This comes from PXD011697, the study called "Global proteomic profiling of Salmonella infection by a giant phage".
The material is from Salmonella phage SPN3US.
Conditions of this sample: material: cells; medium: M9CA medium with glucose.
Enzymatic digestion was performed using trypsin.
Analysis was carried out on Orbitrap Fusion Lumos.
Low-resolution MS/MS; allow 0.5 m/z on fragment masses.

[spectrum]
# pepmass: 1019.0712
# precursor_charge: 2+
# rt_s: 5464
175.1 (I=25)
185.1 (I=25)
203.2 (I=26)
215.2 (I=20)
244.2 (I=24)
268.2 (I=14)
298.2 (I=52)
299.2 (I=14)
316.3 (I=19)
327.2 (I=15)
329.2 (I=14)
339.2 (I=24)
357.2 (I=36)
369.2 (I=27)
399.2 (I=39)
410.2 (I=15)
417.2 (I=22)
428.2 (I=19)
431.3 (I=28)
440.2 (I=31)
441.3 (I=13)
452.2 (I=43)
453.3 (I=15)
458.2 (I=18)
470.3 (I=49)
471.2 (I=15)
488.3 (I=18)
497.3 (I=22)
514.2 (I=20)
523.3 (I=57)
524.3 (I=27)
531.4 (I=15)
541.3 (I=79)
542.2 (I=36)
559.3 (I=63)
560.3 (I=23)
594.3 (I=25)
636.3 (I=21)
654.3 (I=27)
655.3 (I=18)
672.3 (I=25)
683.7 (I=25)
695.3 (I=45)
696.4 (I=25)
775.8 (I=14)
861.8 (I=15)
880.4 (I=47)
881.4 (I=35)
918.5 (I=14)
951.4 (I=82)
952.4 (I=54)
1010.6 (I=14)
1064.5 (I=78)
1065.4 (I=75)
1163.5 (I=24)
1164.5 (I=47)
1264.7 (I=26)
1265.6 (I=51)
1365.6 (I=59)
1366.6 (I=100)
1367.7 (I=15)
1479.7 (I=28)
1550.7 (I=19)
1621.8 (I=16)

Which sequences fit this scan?
TTLTAAITTVLAK[Carbamidomethyl]TYGGAAR
Reliability: highly likely, 90%

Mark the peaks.
175.1 = y1; 185.1 = b2-H2O; 203.2 = b2; 316.3 = b3; 399.2 = b4-H2O; 417.2 = b4; 431.3 = y5; 470.3 = b5-H2O; 471.2 = b5-H2O isotope; 488.3 = b5; 541.3 = b6-H2O; 542.2 = b6-H2O isotope; 559.3 = b6; 560.3 = b6 isotope; 594.3 = y6; 654.3 = b7-H2O; 672.3 = b7; 695.3 = y7; 696.4 = y7 isotope; 880.4 = y8; 951.4 = y9; 952.4 = y9 isotope; 1064.5 = y10; 1163.5 = y11; 1264.7 = y12; 1365.6 = y13

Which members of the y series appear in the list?
y1, y5, y6, y7, y8, y9, y10, y11, y12 and y13.

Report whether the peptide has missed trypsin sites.
It has none.

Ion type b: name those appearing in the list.
b2, b3, b4, b5, b6 and b7.

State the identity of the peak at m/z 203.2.
Ion: b2. m/z: 203.2. Corresponds to the first 2 residues (TT), charge 1+.